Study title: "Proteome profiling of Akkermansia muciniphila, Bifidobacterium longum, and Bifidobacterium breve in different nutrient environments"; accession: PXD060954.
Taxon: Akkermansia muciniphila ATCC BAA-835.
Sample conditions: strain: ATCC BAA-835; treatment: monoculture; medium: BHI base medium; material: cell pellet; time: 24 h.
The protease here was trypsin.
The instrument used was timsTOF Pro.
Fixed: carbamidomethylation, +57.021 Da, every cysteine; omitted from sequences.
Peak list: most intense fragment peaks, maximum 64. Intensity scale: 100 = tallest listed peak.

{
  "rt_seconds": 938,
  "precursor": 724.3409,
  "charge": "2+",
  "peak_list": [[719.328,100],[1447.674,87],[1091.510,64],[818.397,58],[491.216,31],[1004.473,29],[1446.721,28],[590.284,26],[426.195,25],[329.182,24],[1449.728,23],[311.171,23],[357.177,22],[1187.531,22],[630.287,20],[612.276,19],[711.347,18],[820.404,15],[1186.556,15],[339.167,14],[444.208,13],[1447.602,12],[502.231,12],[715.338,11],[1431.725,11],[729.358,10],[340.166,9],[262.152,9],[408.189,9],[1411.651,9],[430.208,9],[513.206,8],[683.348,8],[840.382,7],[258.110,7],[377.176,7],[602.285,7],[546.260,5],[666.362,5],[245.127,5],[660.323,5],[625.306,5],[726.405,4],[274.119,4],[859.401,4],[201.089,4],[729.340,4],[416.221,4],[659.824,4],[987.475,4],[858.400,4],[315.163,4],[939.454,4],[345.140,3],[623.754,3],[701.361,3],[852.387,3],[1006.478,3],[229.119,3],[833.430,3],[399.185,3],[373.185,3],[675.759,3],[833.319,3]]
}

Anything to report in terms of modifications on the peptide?
No reportable modification.

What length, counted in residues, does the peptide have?
Residues: 13.

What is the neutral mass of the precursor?
Applying (m/z − 1.00728) × 2 yields 1446.667 Da.

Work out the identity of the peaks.
262.152	y(2) +SR
377.176	y(3) +D
491.216	y(4) +N
590.284	y(5) +V
719.328	y(6) +E
818.397	y(7) +V
1004.473	y(8) +W
1091.510	y(9) +S
546.260	y(9)++
659.824	y(12)++ +AGV
201.089	b(2) +EA
258.110	b(3) +G
357.177	b(4) +V
444.208	b(5) +S
630.287	b(6) +W
729.358	b(7) +V
858.400	b(8) +E
1186.556	b(11) +VND
245.127	y(2)-NH3
339.167	b(4)-H2O
426.195	b(5)-H2O
612.276	b(6)-H2O
711.347	b(7)-H2O
840.382	b(8)-H2O
939.454	b(9)-H2O
329.182	a(4)
701.361	a(7)
715.338	precursor-H2O++
1447.674	precursor
229.119	internal-VE
274.119	internal-SW
315.163	internal-AGVS
373.185	internal-VSW
430.208	internal-GVSW
502.231	internal-SWVE
660.323	y(12)++ isotope

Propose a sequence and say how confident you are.
EAGVSWVEVNDSR
Assignment confidence: 99%